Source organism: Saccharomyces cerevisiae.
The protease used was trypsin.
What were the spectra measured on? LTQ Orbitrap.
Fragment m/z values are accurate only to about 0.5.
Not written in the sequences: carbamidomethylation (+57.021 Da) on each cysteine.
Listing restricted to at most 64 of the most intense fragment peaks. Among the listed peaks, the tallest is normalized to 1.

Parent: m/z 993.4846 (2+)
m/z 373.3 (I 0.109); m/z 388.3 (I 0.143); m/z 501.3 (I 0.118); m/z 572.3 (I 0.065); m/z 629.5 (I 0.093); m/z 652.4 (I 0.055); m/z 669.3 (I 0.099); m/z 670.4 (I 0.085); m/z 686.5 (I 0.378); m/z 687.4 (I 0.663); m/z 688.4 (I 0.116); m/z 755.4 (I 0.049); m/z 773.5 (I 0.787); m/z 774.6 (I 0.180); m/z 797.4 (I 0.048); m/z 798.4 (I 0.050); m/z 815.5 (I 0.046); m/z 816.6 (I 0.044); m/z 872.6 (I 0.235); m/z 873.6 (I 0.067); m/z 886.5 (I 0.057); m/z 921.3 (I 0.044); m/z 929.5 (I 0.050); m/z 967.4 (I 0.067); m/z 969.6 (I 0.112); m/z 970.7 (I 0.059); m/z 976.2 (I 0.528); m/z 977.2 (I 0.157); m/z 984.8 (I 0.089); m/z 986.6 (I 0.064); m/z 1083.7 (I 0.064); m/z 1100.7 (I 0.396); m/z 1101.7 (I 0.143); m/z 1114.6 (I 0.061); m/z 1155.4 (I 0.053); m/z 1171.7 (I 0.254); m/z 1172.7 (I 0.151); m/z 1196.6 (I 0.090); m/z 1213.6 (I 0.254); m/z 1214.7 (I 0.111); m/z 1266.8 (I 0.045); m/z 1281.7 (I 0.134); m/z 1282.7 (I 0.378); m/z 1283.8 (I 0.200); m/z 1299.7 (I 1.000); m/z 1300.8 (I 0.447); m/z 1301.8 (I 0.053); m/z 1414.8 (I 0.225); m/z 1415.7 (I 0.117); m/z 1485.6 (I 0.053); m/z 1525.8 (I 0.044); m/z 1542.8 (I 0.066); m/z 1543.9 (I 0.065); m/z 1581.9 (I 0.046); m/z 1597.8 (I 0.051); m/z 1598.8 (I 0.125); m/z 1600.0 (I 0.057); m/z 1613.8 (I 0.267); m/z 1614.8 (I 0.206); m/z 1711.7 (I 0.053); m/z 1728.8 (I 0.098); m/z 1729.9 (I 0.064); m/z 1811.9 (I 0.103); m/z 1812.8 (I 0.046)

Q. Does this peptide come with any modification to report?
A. No, none.

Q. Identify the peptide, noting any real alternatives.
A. KEDAQDQANNVSGQINVR
Certainty: 99%

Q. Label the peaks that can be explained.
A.
| m/z | ion |
|---|---|
| 1299.7 | y12 |
| 773.5 | y7 |
| 687.4 | b6 |
| 1300.8 | y12 M+1 |
| 1100.7 | y10 |
| 686.5 | y6 |
| 1282.7 | y12-NH3 or b12-H2O |
| 1613.8 | y15 |
| 1171.7 | y11 |
| 1213.6 | b11 |
| 872.6 | y8 |
| 1414.8 | y13 |
| 1614.8 | y15 M+1 |
| 774.6 | y7 M+1 |
| 1172.7 | y11 M+1 |
| 1101.7 | y10 M+1 |
| 388.3 | y3 |
| 1281.7 | y12-H2O |
| 1598.8 | b15 |
| 501.3 | y4 |
| 1415.7 | y13 M+1 |
| 688.4 | b6 M+1 |
| 969.6 | y9-NH3 |
| 1214.7 | b11 M+1 |
| 373.3 | b3 |
| 1811.9 | b17 |
| 669.3 | b6-H2O |
| 1728.8 | y16 |
| 629.5 | y5 |
| 1196.6 | b11-NH3 |
| 984.8 | parent-H2O 2+ |
| 873.6 | y8 M+1 |
| 1542.8 | y14 |
| 572.3 | b5 |
| 1543.9 | y14 M+1 |
| 1083.7 | y10-NH3 |
| 1729.9 | y16 M+1 |
| 986.6 | y9 |
| 1114.6 | b10 |
| 970.7 | y9-NH3 M+1 |
| 886.5 | b8 |
| 1600.0 | b15 M+1 |
| 1485.6 | b14 |
| 929.5 | y17 2+ |
| 798.4 | b7-NH3 |
| 797.4 | b7-H2O |
| 1581.9 | b15-NH3 |
| 1812.8 | b17 M+1 |
| 815.5 | b7 |
| 1525.8 | y14-NH3 |

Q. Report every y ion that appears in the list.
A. y3, y4, y5, y6, y7, y8, y9, y10, y11, y12, y13, y14, y15, y16 and y17.

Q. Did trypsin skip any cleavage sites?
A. The sequence shows 1: after K1.